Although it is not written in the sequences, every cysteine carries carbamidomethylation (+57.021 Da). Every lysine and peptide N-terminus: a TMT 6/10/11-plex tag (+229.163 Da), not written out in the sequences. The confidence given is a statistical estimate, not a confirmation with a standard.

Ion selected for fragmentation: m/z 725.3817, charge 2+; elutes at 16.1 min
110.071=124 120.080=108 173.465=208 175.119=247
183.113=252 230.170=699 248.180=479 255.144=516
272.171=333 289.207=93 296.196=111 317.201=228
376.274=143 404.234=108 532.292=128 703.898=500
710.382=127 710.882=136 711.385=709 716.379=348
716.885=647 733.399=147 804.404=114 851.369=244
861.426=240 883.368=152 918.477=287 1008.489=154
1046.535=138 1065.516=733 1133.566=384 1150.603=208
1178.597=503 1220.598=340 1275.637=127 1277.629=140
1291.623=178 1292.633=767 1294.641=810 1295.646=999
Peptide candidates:
  SSQGQSGFGIPR (secure)
Mods: only the fixed ones
Elemental formula: C59[13C]4H101N18[15N]O20
Monoisotopic mass: 1448.7575 Da
Mass error: -6.0 ppm
Matched intensity: 44%
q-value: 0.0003
Protein: SANT SWI3, ADA2, N-coR and TFIIIB'' DNA-binding domain-containing protein (CTHT_0012090, G0S124)
Assigned peaks: 120.080: Imm-F, 175.119: y1, 230.170: intact tag, 255.144: y2-NH3, 272.171: y2, 289.207: a1, 317.201: b1, 404.234: b2, 532.292: b3, 716.379: p-H2O++, 733.399: y7, 804.404: b6, 861.426: b7, 918.477: y9, 1008.489: b8, 1046.535: y10, 1065.516: b9, 1133.566: y11, 1150.603: a10, 1178.597: b10

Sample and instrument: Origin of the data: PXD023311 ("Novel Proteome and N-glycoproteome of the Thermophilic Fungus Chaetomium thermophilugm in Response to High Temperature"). Sample source (organism): Thermochaetoides thermophila. The digesting enzyme was trypsin. Peptides were fragmented with HCD and the spectra were recorded on Q Exactive Plus.